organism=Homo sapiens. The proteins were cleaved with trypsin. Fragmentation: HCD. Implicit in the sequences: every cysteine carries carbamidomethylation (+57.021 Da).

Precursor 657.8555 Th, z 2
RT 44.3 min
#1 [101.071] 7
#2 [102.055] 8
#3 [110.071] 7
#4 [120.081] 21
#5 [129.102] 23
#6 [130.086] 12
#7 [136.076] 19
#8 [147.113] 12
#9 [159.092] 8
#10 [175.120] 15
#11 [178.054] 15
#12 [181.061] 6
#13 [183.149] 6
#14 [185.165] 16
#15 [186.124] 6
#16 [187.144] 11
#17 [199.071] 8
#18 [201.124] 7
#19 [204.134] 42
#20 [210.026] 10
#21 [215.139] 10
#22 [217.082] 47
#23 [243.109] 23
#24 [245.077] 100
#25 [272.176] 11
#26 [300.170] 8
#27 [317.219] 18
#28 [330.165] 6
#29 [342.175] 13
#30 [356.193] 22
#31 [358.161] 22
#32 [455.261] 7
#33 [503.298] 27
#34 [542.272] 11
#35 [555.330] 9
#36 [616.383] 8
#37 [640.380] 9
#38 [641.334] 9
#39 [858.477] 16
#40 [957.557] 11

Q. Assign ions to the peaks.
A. y1 147.113 | y2 204.134 | y3 317.219 | y4 503.298 | y5 616.383 | y7 858.477 | y8 957.557 | b2 245.077 | b3 358.161 | y1-H2O 129.102 | y1-NH3 130.086 | y2-H2O 186.124 | a2 217.082 | a3 330.165 | internal NQ 243.109 | internal IW-CO 272.176 | internal IW 300.170 | internal VNQ 342.175 | internal NQI 356.193 | internal IVNQ 455.261 | internal NQIW 542.272 | Imm-Q 101.071 | Imm-E 102.055 | Imm-W 159.092

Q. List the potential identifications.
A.
#1 DEIVNQIWIGK | 0.99